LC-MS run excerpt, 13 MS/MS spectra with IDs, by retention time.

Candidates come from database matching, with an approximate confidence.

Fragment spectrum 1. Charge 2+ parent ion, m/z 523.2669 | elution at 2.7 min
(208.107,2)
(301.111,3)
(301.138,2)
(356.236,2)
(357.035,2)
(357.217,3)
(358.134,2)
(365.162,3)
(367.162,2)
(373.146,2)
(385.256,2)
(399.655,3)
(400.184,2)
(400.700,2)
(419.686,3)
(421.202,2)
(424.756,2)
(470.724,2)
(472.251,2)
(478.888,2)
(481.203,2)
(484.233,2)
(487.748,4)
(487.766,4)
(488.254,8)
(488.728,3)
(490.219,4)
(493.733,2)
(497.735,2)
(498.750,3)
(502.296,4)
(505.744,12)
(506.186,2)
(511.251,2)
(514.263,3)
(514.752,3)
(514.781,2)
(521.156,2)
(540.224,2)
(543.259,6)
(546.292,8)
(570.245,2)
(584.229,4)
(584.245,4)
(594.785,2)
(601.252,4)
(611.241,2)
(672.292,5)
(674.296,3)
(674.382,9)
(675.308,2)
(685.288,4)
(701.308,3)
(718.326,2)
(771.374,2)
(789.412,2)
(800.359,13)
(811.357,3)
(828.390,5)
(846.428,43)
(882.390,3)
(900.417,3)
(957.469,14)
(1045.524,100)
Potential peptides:
1) AQGDKGDQVK, very high, 99%
Theoretical neutral mass: 1044.5200 Da | Precursor mass error: -0.7 ppm | Source protein: GNAT-family holdfast biogenesis protein HfsK (hfsK, A0A0H3CE47) | Species: Caulobacter vibrioides | Observed mass: 1044.519 Da | Order not fixed by the main ion series: G6-D7, V9-K10
Assigned peaks: 546.292 y(5), 674.382 y(6) +K, 789.412 y(7) +D, 846.428 y(8) +G, 487.748 y(9)++ +Q, 672.292 b(7), 800.359 b(8) +Q, 357.217 y(3)-NH3, 957.469 y(9)-NH3, 882.390 b(9)-NH3, 514.263 p-H2O++, 514.752 p-NH3++, 1045.524 p, 400.184 internal-GDQV

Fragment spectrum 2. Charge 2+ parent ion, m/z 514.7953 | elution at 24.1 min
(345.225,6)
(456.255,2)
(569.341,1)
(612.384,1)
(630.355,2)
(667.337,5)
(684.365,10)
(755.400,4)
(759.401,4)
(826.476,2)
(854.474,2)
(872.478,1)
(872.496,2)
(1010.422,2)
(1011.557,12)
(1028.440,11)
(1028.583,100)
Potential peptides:
1) RLEGLDAVR, very high, 99%
Theoretical neutral mass: 1027.5774 Da | Precursor mass error: -1.4 ppm | Source protein: NTF2 superfamily protein (CCNA_01267, A0A0H3C7J4) | Species: Caulobacter vibrioides | Observed mass: 1027.576 Da | Order not fixed by the main ion series: none
Assigned peaks: 345.225 y(3) +AVR, 630.355 y(6) +GLD, 759.401 y(7) +E, 872.478 y(8) +L, 456.255 b(4), 569.341 b(5) +L, 684.365 b(6) +D, 755.400 b(7) +A, 854.474 b(8) +V, 667.337 b(6)-NH3, 826.476 a(8), 1028.583 p

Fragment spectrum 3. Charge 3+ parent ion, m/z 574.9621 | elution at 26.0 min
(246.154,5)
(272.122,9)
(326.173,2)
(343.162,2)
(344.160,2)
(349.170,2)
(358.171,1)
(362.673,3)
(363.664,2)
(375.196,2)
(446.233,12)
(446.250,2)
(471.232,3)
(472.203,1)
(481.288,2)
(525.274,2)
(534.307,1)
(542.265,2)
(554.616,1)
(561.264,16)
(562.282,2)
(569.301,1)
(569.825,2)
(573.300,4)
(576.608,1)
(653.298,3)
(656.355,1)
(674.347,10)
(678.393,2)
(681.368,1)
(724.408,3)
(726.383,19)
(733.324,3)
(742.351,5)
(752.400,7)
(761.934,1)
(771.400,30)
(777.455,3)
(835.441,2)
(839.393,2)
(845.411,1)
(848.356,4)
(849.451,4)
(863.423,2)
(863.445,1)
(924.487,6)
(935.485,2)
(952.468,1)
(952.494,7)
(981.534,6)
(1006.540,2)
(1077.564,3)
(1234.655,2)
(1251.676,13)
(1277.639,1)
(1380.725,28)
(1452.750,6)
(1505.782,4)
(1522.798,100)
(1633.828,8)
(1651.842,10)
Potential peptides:
1) AEAAENRPLPIDAEAR, very high, 99%
Theoretical neutral mass: 1721.8697 Da | Precursor mass error: -3.0 ppm | Source protein: Replication-associated recombination protein A (CCNA_01342, A0A0H3C719) | Species: Caulobacter vibrioides | Observed mass: 1721.864 Da | Order not fixed by the main ion series: N6-R7, A15-R16
Assigned peaks: 246.154 y(2) +AR, 375.196 y(3) +E, 446.233 y(4) +A, 561.264 y(5) +D, 674.347 y(6) +I, 771.400 y(7) +P, 981.534 y(9) +PL, 1251.676 y(11) +NR, 1380.725 y(12) +E, 726.383 y(13)++ +A, 1522.798 y(14) +A, 1651.842 y(15) +E, 272.122 b(3) +AEA, 343.162 b(4) +A, 472.203 b(5) +E, 742.351 b(7) +NR, 839.393 b(8) +P, 952.494 b(9) +L, 525.274 b(10)++ +P, 1277.639 b(12) +ID, 358.171 y(3)-NH3, 1234.655 y(11)-NH3, 1505.782 y(14)-NH3, 1633.828 y(15)-H2O, 362.673 b(7)-H2O++, 573.300 b(11)-NH3++, 924.487 a(9), 326.173 internal-PID, 471.232 internal-AENR, 481.288 internal-NRPL

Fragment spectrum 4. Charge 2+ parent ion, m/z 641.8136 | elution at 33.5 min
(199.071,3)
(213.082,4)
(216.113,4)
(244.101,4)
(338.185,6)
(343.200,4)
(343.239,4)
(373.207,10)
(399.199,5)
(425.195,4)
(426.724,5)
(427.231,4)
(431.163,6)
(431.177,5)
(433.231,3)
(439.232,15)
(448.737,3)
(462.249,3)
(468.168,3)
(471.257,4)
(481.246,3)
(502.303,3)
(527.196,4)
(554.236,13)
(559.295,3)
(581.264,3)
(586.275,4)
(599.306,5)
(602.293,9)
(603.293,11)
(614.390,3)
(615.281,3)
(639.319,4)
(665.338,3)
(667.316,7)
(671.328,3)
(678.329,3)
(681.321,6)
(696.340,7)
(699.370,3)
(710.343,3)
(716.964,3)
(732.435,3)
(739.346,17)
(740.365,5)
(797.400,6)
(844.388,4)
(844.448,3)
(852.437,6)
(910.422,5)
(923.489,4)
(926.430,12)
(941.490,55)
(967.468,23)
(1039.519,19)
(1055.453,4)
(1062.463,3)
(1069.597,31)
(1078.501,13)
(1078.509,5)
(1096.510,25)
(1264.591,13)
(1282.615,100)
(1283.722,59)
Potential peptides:
1) GWIETHWPEK, high, 90%
Theoretical neutral mass: 1281.6142 Da | Precursor mass error: -1.2 ppm | Source protein: Metal-dependent hydrolase (CCNA_00695, A0A0H3C7L1) | Species: Caulobacter vibrioides | Observed mass: 1281.613 Da | Order not fixed by the main ion series: G1-W2, P8-K10
Assigned peaks: 373.207 y(3) +PEK, 559.295 y(4) +W, 696.340 y(5) +H, 797.400 y(6) +T, 399.199 y(6)++, 926.430 y(7) +E, 1039.519 y(8) +I, 910.422 b(7), 678.329 y(5)-H2O, 216.113 a(2), 1282.615 p

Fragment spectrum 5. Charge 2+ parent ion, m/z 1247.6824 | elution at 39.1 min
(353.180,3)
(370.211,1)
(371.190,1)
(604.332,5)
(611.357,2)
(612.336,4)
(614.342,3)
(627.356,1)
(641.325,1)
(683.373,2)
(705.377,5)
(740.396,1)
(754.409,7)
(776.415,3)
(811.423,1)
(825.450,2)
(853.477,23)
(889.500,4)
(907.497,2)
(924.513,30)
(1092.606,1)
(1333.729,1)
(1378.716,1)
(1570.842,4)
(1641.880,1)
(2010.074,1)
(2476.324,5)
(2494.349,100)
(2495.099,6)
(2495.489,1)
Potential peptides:
1) LEQLQAAVAPAATNGAVLATGETLGK, high, 90%
Theoretical neutral mass: 2493.3439 Da | Precursor mass error: +2.6 ppm | Source protein: Stalk-specific protein X (stpX, A0A0H3C927) | Species: Caulobacter vibrioides | Observed mass: 2493.350 Da | Order not fixed by the main ion series: L1-Q3, L4-Q5, P10-A11, A12-V17, G21-K26
Assigned peaks: 604.332 y(6), 705.377 y(7) +T, 776.415 y(8) +A, 889.500 y(9) +L, 1570.842 y(17), 1641.880 y(18) +A, 371.190 b(3) +LEQ, 612.336 b(5) +LQ, 683.373 b(6) +A, 754.409 b(7) +A, 853.477 b(8) +V, 924.513 b(9) +A, 1092.606 b(11) +PA, 353.180 b(3)-H2O, 2494.349 p, 370.211 internal-QLQ

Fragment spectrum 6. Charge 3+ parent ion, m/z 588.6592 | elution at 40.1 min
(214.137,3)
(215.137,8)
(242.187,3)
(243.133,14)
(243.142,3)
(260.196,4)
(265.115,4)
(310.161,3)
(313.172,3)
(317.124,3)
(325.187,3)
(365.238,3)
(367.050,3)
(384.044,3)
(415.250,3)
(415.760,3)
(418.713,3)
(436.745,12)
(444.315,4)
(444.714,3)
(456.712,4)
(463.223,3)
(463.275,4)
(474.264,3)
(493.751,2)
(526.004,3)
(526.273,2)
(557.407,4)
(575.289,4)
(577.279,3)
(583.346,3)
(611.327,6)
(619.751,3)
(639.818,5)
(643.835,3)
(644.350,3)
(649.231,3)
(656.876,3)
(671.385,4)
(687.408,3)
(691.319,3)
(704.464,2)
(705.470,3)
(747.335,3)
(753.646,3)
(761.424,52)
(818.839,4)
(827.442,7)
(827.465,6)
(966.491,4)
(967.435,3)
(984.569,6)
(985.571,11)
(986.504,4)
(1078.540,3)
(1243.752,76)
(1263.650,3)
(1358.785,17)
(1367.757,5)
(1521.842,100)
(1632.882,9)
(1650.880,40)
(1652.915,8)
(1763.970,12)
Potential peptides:
1) LEYDPNRTAFIALIK, very high, 99%
Theoretical neutral mass: 1762.9618 Da | Precursor mass error: -3.4 ppm | Source protein: Large ribosomal subunit protein uL2 (rplB, B8H4D7) | Species: Caulobacter vibrioides | Observed mass: 1762.956 Da | Order not fixed by the main ion series: P5-R7, T8-A9, A12-L13, I14-K15
Assigned peaks: 260.196 y(2) +IK, 444.315 y(4) +AL, 557.407 y(5) +I, 704.464 y(6) +F, 1243.752 y(11), 1358.785 y(12) +D, 1521.842 y(13) +Y, 761.424 y(13)++, 1650.880 y(14) +E, 243.133 b(2) +LE, 444.714 b(7)++, 242.187 y(2)-H2O, 671.385 y(12)-NH3++, 1632.882 y(14)-H2O, 215.137 a(2), 1763.970 p

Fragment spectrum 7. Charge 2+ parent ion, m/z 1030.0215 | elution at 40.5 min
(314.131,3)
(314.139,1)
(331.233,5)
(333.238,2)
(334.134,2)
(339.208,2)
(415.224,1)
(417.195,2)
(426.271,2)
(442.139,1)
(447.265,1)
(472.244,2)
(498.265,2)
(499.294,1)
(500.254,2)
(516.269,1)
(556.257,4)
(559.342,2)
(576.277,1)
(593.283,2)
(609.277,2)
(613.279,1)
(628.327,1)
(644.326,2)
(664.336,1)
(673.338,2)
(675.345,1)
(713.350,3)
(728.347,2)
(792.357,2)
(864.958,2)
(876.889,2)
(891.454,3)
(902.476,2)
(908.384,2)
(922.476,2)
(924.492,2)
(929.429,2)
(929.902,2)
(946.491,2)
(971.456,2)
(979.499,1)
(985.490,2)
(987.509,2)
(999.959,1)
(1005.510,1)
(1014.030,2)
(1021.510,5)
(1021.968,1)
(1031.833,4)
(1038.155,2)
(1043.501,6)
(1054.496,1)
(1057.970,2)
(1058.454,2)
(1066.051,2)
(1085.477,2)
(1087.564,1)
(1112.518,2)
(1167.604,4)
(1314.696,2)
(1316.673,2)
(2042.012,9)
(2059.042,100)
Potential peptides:
1) TTEALQTFINEHDLDALK, high, 90%
Theoretical neutral mass: 2058.0269 Da | Precursor mass error: +0.7 ppm | Source protein: Transglutaminase-like enzyme (CCNA_01672, A0A0H3C8M8) | Species: Caulobacter vibrioides | Observed mass: 2058.028 Da | Order not fixed by the main ion series: T2-L5, T7-F8, N10-D13, L14-D15, A16-K18
Assigned peaks: 331.233 y(3) +ALK, 559.342 y(5) +LD, 1054.496 y(9), 1167.604 y(10) +I, 979.499 y(17)++, 516.269 b(5), 644.326 b(6) +Q, 1005.510 b(9) +TFI, 922.476 y(8)-H2O, 314.131 b(3)-H2O, 498.265 b(5)-H2O, 728.347 b(7)-NH3, 987.509 b(9)-H2O, 1021.510 p-NH3++, 2059.042 p

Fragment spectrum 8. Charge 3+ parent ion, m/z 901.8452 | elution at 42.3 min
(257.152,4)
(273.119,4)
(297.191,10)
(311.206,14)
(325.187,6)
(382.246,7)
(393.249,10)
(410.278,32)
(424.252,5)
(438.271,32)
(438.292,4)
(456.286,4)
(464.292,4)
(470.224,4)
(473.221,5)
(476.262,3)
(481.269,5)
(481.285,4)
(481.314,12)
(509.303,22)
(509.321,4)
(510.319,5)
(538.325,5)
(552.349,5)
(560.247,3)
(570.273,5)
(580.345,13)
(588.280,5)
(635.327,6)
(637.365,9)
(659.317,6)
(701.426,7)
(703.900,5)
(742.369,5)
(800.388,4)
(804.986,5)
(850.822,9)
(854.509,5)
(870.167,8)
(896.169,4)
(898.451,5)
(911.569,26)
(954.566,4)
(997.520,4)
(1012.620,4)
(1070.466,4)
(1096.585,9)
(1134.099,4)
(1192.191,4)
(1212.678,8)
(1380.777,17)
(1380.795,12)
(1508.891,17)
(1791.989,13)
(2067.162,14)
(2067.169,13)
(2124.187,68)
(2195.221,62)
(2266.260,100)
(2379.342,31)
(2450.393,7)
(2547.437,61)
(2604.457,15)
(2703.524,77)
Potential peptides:
1) VGPALAAGC(cam)TVVVKPAAETPLSALAIAR, very high, 99%
Theoretical neutral mass: 2702.5153 Da | Precursor mass error: -0.6 ppm | Source protein: Succinic semialdehyde dehydrogenase (CCNA_03242, A0A0H3CEE2) | Species: Caulobacter vibrioides | Observed mass: 2702.514 Da | Order not fixed by the main ion series: C9-T10, P15-A16, A17-E18, P20-L21, S22-R28
Assigned peaks: 701.426 y(7), 911.569 y(9) +PL, 456.286 y(9)++, 1012.620 y(10) +T, 1212.678 y(12) +AE, 1380.777 y(14) +PA, 1508.891 y(15) +K, 2067.162 y(20), 2124.187 y(21) +G, 2195.221 y(22) +A, 2266.260 y(23) +A, 2379.342 y(24) +L, 2450.393 y(25) +A, 2547.437 y(26) +P, 2604.457 y(27) +G, 325.187 b(4), 438.271 b(5) +L, 509.303 b(6) +A, 580.345 b(7) +A, 637.365 b(8) +G, 898.451 b(10) +C(cam)T, 997.520 b(11) +V, 1096.585 b(12) +V, 297.191 a(4), 410.278 a(5), 481.314 a(6), 552.349 a(7), 896.169 p-NH3+++, 2703.524 p, 470.224 internal-PAAET

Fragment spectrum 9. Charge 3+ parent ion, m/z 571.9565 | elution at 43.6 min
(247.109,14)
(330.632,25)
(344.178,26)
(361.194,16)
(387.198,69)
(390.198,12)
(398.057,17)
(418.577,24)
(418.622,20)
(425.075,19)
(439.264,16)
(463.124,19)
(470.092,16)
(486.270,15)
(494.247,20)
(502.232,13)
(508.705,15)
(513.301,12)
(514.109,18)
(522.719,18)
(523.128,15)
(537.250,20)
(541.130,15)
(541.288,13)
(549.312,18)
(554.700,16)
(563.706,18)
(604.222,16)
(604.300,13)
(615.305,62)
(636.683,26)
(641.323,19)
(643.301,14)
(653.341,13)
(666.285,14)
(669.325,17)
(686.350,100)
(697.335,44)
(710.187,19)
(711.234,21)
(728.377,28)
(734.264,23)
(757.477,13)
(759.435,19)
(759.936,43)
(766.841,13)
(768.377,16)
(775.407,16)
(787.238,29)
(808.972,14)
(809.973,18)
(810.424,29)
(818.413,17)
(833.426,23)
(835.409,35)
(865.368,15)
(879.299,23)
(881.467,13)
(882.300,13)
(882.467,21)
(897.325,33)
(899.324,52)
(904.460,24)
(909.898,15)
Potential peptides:
1) NHLGFGALAFALDPDR, high, 90%
Theoretical neutral mass: 1712.8635 Da | Precursor mass error: -9.2 ppm | Source protein: AAA ATPase domain protein (CCNA_00580, A0A0H3C522) | Species: Caulobacter vibrioides | Observed mass: 1712.848 Da | Order not fixed by the main ion series: N1-A7, P14-R16
Assigned peaks: 387.198 y(3) +PDR, 502.232 y(4) +D, 615.305 y(5) +L, 686.350 y(6) +A, 833.426 y(7) +F, 904.460 y(8) +A, 697.335 b(7), 810.424 b(8) +L, 881.467 b(9) +A, 669.325 y(6)-NH3, 541.288 b(11)-H2O++

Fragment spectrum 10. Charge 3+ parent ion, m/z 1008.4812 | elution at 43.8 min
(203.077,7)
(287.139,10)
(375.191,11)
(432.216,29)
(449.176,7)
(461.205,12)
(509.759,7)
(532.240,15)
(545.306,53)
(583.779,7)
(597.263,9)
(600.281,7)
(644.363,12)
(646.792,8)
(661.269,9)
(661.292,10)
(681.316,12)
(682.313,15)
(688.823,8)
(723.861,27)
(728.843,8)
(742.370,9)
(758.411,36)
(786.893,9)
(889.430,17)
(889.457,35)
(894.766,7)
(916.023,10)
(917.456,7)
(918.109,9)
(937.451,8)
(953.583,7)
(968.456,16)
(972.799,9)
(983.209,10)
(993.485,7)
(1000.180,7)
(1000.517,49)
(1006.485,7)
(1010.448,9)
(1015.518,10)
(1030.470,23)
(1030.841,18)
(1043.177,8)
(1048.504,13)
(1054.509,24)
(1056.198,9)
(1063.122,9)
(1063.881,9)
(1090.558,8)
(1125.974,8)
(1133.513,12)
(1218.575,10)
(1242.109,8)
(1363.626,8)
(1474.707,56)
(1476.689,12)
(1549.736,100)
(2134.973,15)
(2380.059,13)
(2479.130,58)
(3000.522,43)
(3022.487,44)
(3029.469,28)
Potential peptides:
1) VTAFMDEHVYPAIPAYEAEMNVLGAER, high, 90%
Theoretical neutral mass: 3022.4205 Da | Precursor mass error: +0.4 ppm | Source protein: Acyl-CoA dehydrogenase (CCNA_00726, A0A0H3C5E8) | Species: Caulobacter vibrioides | Observed mass: 3022.422 Da | Order not fixed by the main ion series: V1-V9, P11-A12, P14-Y16, E17-A18, G24-R27
Assigned peaks: 432.216 y(4), 545.306 y(5) +L, 644.363 y(6) +V, 758.411 y(7) +N, 889.457 y(8) +M, 509.759 y(9)++ +E, 1218.575 y(11) +EA, 1549.736 y(14) +PAY, 1030.470 b(9), 597.263 b(10)++ +Y, 681.316 b(12)++ +PA, 1474.707 b(13) +I, 2134.973 b(19), 1133.513 b(20)++ +M, 2380.059 b(21) +N, 2479.130 b(22) +V, 287.139 y(2)-NH3, 1363.626 y(12)-H2O, 682.313 y(12)-H2O++, 728.843 b(13)-H2O++, 461.205 internal-PAYE, 532.240 internal-PAYEA

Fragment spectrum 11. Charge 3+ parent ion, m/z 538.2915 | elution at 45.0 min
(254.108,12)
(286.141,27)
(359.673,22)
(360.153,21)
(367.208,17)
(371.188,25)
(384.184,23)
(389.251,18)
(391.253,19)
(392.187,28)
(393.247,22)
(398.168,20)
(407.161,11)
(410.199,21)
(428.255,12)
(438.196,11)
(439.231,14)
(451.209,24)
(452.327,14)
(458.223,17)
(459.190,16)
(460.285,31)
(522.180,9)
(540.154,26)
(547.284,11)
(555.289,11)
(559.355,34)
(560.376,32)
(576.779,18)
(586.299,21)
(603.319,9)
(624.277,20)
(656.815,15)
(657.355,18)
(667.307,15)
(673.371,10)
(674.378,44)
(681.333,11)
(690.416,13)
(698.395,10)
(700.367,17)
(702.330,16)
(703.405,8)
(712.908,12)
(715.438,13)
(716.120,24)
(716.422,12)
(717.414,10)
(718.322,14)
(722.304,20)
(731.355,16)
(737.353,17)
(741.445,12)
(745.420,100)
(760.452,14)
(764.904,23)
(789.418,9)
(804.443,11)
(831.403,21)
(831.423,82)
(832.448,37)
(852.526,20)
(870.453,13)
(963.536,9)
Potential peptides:
1) GNQALAEAIADVATLR, high, 90%
Theoretical neutral mass: 1611.8580 Da | Precursor mass error: -3.3 ppm | Source protein: TIR-like nucleotide binding protein (CCNA_02785, A0A0H3CAQ2) | Species: Caulobacter vibrioides | Observed mass: 1611.853 Da | Order not fixed by the main ion series: G1-A6, E7-I9, T14-R16
Assigned peaks: 389.251 y(3) +TLR, 460.285 y(4) +A, 559.355 y(5) +V, 674.378 y(6) +D, 745.420 y(7) +A, 555.289 b(6), 657.355 y(6)-NH3, 667.307 b(7)-NH3, 737.353 b(8)-H2O, 286.141 internal-ADV

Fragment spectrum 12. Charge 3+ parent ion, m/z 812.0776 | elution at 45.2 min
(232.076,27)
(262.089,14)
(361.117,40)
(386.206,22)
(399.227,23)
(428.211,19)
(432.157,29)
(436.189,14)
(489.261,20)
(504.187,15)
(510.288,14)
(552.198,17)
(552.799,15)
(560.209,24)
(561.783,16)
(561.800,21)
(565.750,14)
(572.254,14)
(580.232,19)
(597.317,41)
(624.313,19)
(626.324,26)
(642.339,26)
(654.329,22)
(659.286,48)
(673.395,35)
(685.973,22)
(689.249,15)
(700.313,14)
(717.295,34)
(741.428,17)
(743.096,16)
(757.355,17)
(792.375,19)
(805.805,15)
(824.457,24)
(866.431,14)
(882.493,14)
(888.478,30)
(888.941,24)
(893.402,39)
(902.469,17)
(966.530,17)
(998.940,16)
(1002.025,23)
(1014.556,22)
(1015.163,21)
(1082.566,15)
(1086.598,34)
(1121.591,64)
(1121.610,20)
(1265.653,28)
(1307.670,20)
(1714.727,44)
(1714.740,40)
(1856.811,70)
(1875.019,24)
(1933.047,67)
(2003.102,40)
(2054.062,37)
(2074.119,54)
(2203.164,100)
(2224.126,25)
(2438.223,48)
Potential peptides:
1) AC(cam)EAAGVEILLDAPVEAVHIDGGK, high, 90%
Theoretical neutral mass: 2433.2210 Da | Precursor mass error: -4.1 ppm | Source protein: Pyridine nucleotide-disulfide oxidoreductase domain-containing protein 2 (CCNA_03221, A0A0H3CEC1) | Species: Caulobacter vibrioides | Observed mass: 2433.211 Da | Order not fixed by the main ion series: A1-C2, E8-L11, D12-A13, P14-V18, I20-K24
Assigned peaks: 489.261 y(5), 626.324 y(6) +H, 1121.591 y(11), 1307.670 y(13) +DA, 654.329 y(13)++, 888.478 y(17)++, 1875.019 y(18) +V, 966.530 y(19)++ +G, 2003.102 y(20) +A, 1002.025 y(20)++, 2074.119 y(21) +A, 2203.164 y(22) +E, 232.076 b(2) +AC(cam), 361.117 b(3) +E, 432.157 b(4) +A, 560.209 b(6) +AG, 659.286 b(7) +V

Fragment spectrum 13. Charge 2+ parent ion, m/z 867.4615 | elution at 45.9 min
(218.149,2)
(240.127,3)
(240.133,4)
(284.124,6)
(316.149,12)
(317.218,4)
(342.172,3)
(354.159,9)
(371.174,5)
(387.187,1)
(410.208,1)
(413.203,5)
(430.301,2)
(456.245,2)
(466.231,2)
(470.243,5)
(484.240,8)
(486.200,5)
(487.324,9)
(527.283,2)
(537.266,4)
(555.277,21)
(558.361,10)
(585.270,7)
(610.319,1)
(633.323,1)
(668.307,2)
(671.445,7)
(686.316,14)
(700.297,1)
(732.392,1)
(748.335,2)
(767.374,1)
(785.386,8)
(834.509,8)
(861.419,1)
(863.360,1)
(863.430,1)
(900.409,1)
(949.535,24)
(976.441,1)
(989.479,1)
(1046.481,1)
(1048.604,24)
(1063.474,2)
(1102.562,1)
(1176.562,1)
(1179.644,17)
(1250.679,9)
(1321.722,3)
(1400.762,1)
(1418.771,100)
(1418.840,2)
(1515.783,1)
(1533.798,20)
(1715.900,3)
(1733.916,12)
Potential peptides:
1) SLDPAAMVDYLAGLVAK, very high, 99%
Theoretical neutral mass: 1732.9070 Da | Precursor mass error: +0.9 ppm | Source protein: Enolase (eno, B8GW68) | Species: Caulobacter vibrioides | Observed mass: 1732.908 Da | Order not fixed by the main ion series: S1-L2, A16-K17
Assigned peaks: 218.149 y(2) +AK, 317.218 y(3) +V, 430.301 y(4) +L, 487.324 y(5) +G, 558.361 y(6) +A, 671.445 y(7) +L, 834.509 y(8) +Y, 949.535 y(9) +D, 1048.604 y(10) +V, 1179.644 y(11) +M, 1250.679 y(12) +A, 1321.722 y(13) +A, 1418.771 y(14) +P, 1533.798 y(15) +D, 316.149 b(3) +SLD, 413.203 b(4) +P, 484.240 b(5) +A, 555.277 b(6) +A, 686.316 b(7) +M, 785.386 b(8) +V, 900.409 b(9) +D, 1063.474 b(10) +Y, 1176.562 b(11) +L, 1400.762 y(14)-H2O, 1515.783 y(15)-H2O, 466.231 b(5)-H2O, 537.266 b(6)-H2O, 668.307 b(7)-H2O, 767.374 b(8)-H2O, 456.245 a(5), 527.283 a(6), 1733.916 p, 240.133 internal-PAA, 284.124 internal-DPA, 371.174 internal-PAAM, 470.243 internal-PAAMV, 585.270 internal-PAAMVD

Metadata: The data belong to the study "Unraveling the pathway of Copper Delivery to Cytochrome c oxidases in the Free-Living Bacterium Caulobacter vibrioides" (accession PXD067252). Source species: Caulobacter vibrioides NA1000. Protein cleavage by trypsin. Note that the instrument was timsTOF Pro.